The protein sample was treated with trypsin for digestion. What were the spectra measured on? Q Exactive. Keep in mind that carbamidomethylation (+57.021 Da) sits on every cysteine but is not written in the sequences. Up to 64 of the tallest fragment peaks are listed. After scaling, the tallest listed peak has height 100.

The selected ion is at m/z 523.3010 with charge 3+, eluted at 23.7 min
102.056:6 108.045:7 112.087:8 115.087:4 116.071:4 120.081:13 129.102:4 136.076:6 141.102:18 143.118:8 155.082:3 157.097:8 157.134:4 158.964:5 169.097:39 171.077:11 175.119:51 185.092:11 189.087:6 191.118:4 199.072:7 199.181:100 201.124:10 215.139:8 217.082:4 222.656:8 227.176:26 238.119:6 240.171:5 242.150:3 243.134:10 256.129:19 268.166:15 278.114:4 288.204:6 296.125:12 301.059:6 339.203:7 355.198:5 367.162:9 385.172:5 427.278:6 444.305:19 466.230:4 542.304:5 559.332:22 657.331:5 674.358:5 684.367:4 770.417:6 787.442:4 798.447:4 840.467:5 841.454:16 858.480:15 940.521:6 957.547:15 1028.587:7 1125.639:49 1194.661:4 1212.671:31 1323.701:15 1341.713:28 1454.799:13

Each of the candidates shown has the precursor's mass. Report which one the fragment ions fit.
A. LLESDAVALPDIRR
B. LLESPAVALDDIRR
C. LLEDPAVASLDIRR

B (LLESPAVALDDIRR). Matched b and y ions stand at 9 for A, 14 for B and 8 for C.

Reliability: secure, 99%
Ion assignments: a2 at 199.181 | y1 at 175.119 | y10 at 1125.639 | internal-PA at 169.097 | y11 at 1212.671 | y12 at 1341.713 | b2 at 227.176 | y4 at 559.332 | y3 at 444.305 | internal-SPA at 256.129 | internal-PA-CO at 141.102 | y7-NH3 at 841.454 | internal-PAV at 268.166 | y8 at 957.547 | y12-H2O at 1323.701 | y7 at 858.480 | y13 at 1454.799 | internal-SP at 185.092 | internal-LE at 243.134 | y3++ at 222.656 | internal-LE-CO at 215.139 | imm. R-NH3 at 112.087 | internal-SP-CO at 157.097 | y9 at 1028.587 | internal-ES-H2O at 199.072 | internal-PAVA at 339.203 | imm. E at 102.056 | y3-NH3 at 427.278 | internal-ES-CO at 189.087 | y8-NH3 at 940.521 | y6-NH3 at 770.417 | internal-SPA-H2O at 238.119 | y5-NH3 at 657.331 | internal-ESPA at 385.172 | internal-SPAV at 355.198 | y4-NH3 at 542.304 | y5 at 674.358 | y7-H2O at 840.467 | internal-ES at 217.082 | y6 at 787.442 | y11-H2O at 1194.661 | internal-AVA at 242.150